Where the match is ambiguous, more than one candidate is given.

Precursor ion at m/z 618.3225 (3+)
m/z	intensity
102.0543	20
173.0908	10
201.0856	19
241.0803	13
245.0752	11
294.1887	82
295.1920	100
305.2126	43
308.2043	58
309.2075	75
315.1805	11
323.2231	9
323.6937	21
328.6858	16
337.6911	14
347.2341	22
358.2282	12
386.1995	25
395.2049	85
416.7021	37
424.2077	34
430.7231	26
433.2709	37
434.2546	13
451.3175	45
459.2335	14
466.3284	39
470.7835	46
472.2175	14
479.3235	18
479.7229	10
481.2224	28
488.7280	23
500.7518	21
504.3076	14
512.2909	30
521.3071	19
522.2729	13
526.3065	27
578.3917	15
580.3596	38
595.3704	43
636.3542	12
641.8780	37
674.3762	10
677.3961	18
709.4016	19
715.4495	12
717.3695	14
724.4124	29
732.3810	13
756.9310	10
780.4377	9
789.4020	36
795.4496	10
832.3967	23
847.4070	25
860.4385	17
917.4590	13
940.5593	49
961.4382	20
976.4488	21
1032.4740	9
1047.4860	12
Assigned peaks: 451.3175 is y_1, 433.2709 is b_1, 789.4020 is b_3, 860.4385 is b_4, 917.4590 is b_5, 1032.4740 is b_6
Rank 1: [TMTpro]-QIY[Phospho]AGDVDVGK[TMTpro]
Conf.: about even, 40%
Other candidates: something else, about even, 60%
Measured neutral mass: 1851.946 Da

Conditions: Experimental condition: fraction: 1. Protein cleavage by trypsin. The spectra were recorded with HCD fragmentation.